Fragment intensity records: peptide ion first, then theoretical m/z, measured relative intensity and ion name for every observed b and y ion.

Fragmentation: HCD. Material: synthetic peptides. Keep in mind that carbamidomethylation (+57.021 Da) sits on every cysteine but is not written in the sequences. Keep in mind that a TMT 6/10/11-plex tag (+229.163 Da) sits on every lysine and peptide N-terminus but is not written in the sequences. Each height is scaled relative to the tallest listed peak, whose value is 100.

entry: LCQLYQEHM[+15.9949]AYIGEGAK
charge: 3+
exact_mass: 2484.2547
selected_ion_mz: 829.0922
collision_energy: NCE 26
msms:
  - [343.2543, 11, "b1"]
  - [376.2757, 33, "y1"]
  - [447.3128, 7, "y2"]
  - [504.3343, 34, "y3"]
  - [631.3435, 4, "b3"]
  - [633.3769, 14, "y4"]
  - [651.3291, 52, "b8++"]
  - [661.3422, 14, "y10++"]
  - [690.3984, 100, "y5"]
  - [724.8468, 50, "b9++"]
  - [725.8635, 18, "y11++"]
  - [744.4276, 13, "b4"]
  - [760.3654, 48, "b10++"]
  - [803.4824, 46, "y6"]
  - [841.8970, 54, "b11++"]
  - [898.4391, 35, "b12++"]
  - [907.4909, 10, "b5"]
  - [926.9498, 6, "b13++"]
  - [966.5458, 29, "y7"]
  - [991.4711, 10, "b14++"]
  - [1019.9818, 4, "b15++"]
  - [1035.5494, 13, "b6"]
  - [1037.5829, 32, "y8"]
  - [1055.5004, 3, "b16++"]
  - [1164.5920, 37, "b7"]
  - [1184.6183, 7, "y9"]
  - [1301.6510, 5, "b8"]

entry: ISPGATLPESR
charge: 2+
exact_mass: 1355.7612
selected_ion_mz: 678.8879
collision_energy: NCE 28
msms:
  - [175.1190, 26, "y1"]
  - [262.1510, 41, "y2"]
  - [343.2543, 100, "b1"]
  - [430.2863, 72, "b2"]
  - [464.2484, 4, "y9++"]
  - [488.2463, 21, "y4"]
  - [507.7644, 4, "y10++"]
  - [584.3605, 5, "b4"]
  - [601.3304, 4, "y5"]
  - [655.3976, 9, "b5"]
  - [702.3781, 7, "y6"]
  - [756.4453, 22, "b6"]
  - [830.4366, 7, "y8"]
  - [869.5294, 42, "b7"]
  - [927.4894, 52, "y9"]
  - [1014.5214, 66, "y10"]
  - [1095.6248, 15, "b9"]
  - [1182.6567, 7, "b10"]

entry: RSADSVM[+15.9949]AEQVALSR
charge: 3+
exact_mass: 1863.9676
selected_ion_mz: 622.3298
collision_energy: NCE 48
msms:
  - [175.1190, 25, "y1"]
  - [193.6393, 5, "b1++"]
  - [237.1553, 7, "b2++"]
  - [262.1510, 9, "y2"]
  - [272.6739, 4, "b3++"]
  - [330.1873, 100, "b4++"]
  - [373.7034, 25, "b5++"]
  - [375.2350, 7, "y3"]
  - [386.2713, 4, "b1"]
  - [423.2375, 14, "b6++"]
  - [446.2722, 20, "y4"]
  - [496.7552, 9, "b7++"]
  - [532.2738, 3, "b8++"]
  - [544.3405, 3, "b3"]
  - [545.3406, 12, "y5"]
  - [596.7951, 2, "b9++"]
  - [659.3674, 18, "b4"]
  - [673.3992, 9, "y6"]
  - [746.3994, 7, "b5"]
  - [802.4418, 5, "y7"]
  - [845.4678, 4, "b6"]
  - [873.4789, 6, "y8"]

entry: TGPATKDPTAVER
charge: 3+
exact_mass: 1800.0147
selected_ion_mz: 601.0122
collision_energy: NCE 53
msms:
  - [175.1190, 100, "y1"]
  - [304.1616, 11, "y2"]
  - [331.2179, 23, "b1"]
  - [388.2393, 33, "b2"]
  - [403.2299, 4, "y3"]
  - [474.2671, 6, "y4"]
  - [485.2921, 2, "b3"]
  - [507.8210, 4, "b6++"]
  - [556.3292, 11, "b4"]
  - [565.3345, 17, "b7++"]
  - [575.3148, 2, "y5"]
  - [657.3769, 3, "b5"]
  - [672.3675, 55, "y6"]

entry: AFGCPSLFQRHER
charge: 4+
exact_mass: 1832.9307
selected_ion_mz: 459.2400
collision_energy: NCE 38
msms:
  - [175.1190, 32, "y1"]
  - [301.2073, 45, "b1"]
  - [304.1616, 4, "y2"]
  - [363.1937, 2, "y5++"]
  - [390.5440, 5, "y9+++"]
  - [436.7279, 12, "y6++"]
  - [441.2205, 13, "y3"]
  - [448.2757, 57, "b2"]
  - [493.2700, 19, "y7++"]
  - [505.2972, 77, "b3"]
  - [536.7859, 46, "y8++"]
  - [585.3123, 100, "y9++"]
  - [665.3278, 12, "b4"]

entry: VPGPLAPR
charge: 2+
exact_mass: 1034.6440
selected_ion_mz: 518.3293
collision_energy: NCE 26
msms:
  - [175.1190, 2, "y1"]
  - [272.1717, 2, "y2"]
  - [329.2386, 55, "b1"]
  - [354.2136, 3, "y7++"]
  - [483.3128, 2, "b3"]
  - [610.3671, 1, "y6"]
  - [693.4497, 3, "b5"]
  - [707.4199, 100, "y7"]
  - [764.4868, 14, "b6"]
  - [861.5396, 1, "b7"]